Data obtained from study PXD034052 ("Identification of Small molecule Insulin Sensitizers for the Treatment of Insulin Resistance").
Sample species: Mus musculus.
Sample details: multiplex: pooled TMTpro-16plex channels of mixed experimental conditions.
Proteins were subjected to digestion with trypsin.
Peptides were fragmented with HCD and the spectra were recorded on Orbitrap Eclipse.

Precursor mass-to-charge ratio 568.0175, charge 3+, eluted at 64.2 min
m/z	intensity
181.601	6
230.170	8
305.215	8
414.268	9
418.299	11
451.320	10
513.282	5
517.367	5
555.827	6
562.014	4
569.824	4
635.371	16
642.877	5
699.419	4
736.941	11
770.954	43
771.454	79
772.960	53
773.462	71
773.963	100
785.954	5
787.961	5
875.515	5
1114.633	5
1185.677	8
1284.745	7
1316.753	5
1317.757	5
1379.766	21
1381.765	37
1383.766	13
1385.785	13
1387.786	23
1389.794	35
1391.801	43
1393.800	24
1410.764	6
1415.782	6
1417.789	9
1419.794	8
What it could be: unassigned
Neutral mass: 1701.031 Da